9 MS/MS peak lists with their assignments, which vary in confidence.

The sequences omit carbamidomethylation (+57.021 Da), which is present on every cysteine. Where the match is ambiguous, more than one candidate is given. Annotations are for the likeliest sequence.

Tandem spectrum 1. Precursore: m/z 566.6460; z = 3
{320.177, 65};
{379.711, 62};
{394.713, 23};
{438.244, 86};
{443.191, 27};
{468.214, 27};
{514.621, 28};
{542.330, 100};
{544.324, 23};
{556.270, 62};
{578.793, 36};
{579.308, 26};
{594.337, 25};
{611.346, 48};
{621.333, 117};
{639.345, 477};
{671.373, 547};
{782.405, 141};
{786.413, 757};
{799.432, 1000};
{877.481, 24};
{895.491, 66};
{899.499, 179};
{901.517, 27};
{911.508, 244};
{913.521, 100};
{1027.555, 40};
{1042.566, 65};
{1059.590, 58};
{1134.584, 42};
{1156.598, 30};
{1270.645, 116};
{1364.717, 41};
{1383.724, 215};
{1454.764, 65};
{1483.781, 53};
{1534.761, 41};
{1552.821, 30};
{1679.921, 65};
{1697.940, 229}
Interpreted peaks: 320.177 b5^2+, 542.330 y5, 611.346 a5, 621.333 b5-H2O, 639.345 b5, 671.373 y6, 782.405 y7-NH3, 786.413 b6, 799.432 y7, 895.491 y8-NH3, 899.499 b7, 1027.555 b8, 1042.566 y9-NH3, 1059.590 y9, 1156.598 b9, 1270.645 b10, 1383.724 b11, 1454.764 b12
Proposed sequence: HTISK(+72.02)FLQENLAPK 0.75

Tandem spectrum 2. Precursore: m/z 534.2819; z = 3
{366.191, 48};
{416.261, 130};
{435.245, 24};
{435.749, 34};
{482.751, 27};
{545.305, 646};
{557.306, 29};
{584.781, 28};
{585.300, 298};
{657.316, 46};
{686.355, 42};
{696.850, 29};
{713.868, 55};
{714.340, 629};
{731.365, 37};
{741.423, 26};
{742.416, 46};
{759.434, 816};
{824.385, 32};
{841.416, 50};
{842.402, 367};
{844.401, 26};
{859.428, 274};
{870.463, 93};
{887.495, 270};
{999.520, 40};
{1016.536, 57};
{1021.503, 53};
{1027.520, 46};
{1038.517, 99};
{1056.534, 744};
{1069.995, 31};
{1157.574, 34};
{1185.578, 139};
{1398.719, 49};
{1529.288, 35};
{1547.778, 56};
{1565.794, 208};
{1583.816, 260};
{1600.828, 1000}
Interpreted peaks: 416.261 y3, 435.245 y6-H2O^2+, 545.305 y4, 557.306 a5, 584.781 b9-NH3^2+, 585.300 b5, 657.316 b10^2+, 713.868 b11^2+, 714.340 b6, 741.423 y5-H2O, 742.416 y5-NH3, 759.434 y5, 824.385 b7-H2O, 842.402 b7, 870.463 y6-NH3, 887.495 y6, 999.520 y7-NH3, 1016.536 y7, 1038.517 b8-H2O, 1056.534 b8, 1157.574 a9, 1185.578 b9, 1600.828 prec
Proposed sequence: LRDEAEQK(+86.04)EQLR 0.90
Calculated mass: 1599.8216 Da
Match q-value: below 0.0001
Organism: Mus musculus

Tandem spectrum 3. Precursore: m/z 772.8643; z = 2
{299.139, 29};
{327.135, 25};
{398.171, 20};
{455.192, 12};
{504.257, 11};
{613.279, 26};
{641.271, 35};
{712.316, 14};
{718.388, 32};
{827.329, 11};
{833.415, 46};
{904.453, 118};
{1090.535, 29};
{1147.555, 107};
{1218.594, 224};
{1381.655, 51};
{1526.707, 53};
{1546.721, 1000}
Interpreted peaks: 299.139 a2, 327.135 b2, 398.171 b3, 455.192 b4, 504.257 y4, 613.279 a5, 641.271 b5, 712.316 b6, 718.388 y5, 827.329 b7, 833.415 y6, 904.453 y7, 1090.535 y8, 1147.555 y9, 1218.594 y10, 1381.655 y11
Proposed sequence: YYAGWADK(+86.04)YHGK 0.90
Calculated mass: 1543.7096 Da
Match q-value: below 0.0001
Organism: Mus musculus

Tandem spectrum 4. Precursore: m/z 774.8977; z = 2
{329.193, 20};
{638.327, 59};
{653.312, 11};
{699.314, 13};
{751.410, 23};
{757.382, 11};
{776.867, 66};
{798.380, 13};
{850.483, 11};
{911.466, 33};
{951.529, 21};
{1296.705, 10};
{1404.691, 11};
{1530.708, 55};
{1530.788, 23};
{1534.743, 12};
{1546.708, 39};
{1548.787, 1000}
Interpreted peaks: 329.193 y3, 638.327 y6, 699.314 b5, 751.410 y7, 798.380 b6, 850.483 y8, 911.466 b7, 951.529 y9, 1296.705 y11, 1548.787 prec
Proposed sequence: DHMK(+86.04)TVLPPDGPR 0.35

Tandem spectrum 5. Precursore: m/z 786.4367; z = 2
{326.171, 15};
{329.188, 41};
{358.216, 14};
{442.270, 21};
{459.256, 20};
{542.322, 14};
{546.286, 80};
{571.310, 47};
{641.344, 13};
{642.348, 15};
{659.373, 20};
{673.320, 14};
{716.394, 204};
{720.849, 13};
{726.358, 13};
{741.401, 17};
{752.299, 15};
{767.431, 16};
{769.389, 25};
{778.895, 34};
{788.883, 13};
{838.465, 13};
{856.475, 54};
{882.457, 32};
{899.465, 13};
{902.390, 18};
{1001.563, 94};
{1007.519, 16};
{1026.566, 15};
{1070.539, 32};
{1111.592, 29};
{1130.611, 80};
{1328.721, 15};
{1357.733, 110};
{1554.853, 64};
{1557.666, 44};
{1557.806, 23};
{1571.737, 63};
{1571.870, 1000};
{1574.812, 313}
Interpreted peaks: 329.188 b3, 442.270 b4, 459.256 y4, 546.286 y5, 571.310 b5, 642.348 y6-NH3, 659.373 y6, 716.394 y7, 767.431 b6-H2O, 838.465 b7-H2O, 856.475 b7, 1001.563 y9, 1026.566 b9, 1130.611 y10, 1328.721 b12, 1357.733 y12, 1571.870 prec
Proposed sequence: TLNLEK(+86.04)AGISTNPK 0.90
Calculated mass: 1570.8566 Da
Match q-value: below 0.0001
Organism: Mus musculus

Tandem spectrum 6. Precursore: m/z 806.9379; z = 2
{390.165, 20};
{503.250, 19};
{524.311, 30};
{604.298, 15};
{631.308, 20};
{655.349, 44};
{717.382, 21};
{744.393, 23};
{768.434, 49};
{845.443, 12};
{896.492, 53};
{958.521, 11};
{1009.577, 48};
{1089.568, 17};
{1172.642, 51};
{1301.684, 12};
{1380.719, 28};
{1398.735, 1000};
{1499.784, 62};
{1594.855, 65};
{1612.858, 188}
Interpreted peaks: 390.165 internal-PEY, 503.250 internal-PEYL, 524.311 y3, 604.298 b5, 631.308 internal-PEYLQ, 655.349 y4, 717.382 b6, 744.393 internal-PEYLQL, 768.434 y5, 845.443 b7, 896.492 y6, 958.521 b8, 1009.577 y7, 1089.568 b9, 1172.642 y8, 1301.684 y9, 1380.719 y10-H2O, 1398.735 y10, 1499.784 y11, 1612.858 prec
Proposed sequence: LTPEYLQLMK(+86.04)YK 0.90
Calculated mass: 1611.8582 Da
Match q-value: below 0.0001
Organism: Mus musculus

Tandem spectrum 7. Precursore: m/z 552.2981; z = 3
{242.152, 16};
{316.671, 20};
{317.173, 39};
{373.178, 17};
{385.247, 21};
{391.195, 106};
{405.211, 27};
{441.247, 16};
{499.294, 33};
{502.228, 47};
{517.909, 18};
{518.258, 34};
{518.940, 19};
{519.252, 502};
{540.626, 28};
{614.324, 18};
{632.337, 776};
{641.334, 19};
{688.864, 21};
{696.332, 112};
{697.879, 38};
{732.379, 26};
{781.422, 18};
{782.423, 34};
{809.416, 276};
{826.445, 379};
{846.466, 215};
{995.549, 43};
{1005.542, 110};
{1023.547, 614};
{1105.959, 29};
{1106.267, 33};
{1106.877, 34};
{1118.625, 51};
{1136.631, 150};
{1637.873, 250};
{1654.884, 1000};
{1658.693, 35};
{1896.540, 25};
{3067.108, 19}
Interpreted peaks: 316.671 y5^2+, 385.247 internal-GLK(+86.04), 391.195 y3, 405.211 b8^2+, 502.228 y4-NH3, 519.252 y4, 614.324 y5-H2O, 632.337 y5, 696.332 b7, 732.379 b13-NH3^2+, 781.422 a8, 809.416 b8, 846.466 y6, 995.549 a9, 1005.542 b9-H2O, 1023.547 b9, 1118.625 b10-H2O, 1136.631 b10, 1654.884 prec
Proposed sequence: ATHLESGLK(+86.04)LQESR 0.40

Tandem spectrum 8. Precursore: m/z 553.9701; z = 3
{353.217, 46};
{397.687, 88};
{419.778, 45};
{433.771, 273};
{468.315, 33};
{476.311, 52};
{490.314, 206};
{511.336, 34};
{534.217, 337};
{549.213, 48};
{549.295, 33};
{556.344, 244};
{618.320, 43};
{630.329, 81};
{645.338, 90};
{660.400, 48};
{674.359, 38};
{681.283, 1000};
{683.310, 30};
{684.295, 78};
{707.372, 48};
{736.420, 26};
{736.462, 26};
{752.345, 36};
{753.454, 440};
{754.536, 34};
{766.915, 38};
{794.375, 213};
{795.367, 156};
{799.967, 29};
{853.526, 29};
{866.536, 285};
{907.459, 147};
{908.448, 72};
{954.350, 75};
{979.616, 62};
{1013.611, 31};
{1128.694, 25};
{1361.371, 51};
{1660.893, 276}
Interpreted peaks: 353.217 b3-H2O, 397.687 y6^2+, 433.771 b7^2+, 490.314 b8^2+, 534.217 y4, 645.338 y10^2+, 681.283 y5, 736.420 b6-NH3, 753.454 b6, 794.375 y6, 866.536 b7, 907.459 y7, 979.616 b8
Proposed sequence: KEIPAK(+86.04)IIFEDDR 0.40

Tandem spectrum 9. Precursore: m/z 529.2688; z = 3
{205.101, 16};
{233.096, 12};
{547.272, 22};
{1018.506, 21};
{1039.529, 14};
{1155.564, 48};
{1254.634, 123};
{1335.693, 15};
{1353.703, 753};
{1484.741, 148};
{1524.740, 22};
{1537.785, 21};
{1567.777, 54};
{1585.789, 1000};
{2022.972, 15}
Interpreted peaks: 205.101 a2, 233.096 b2, 547.272 y5, 1018.506 y8, 1039.529 b8, 1155.564 y9, 1254.634 y10, 1335.693 y11-H2O, 1353.703 y11, 1484.741 y12, 1585.789 prec
Proposed sequence: TMVVHEK(+86.04)QDDLGK 0.90
Calculated mass: 1584.7818 Da
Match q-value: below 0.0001
Organism: Mus musculus

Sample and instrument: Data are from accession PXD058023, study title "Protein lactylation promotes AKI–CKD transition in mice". The sample is from Mus musculus. Enzyme: trypsin. Measured on timsTOF Pro. The software merged each recognised isotope cluster into one peak at charge 1.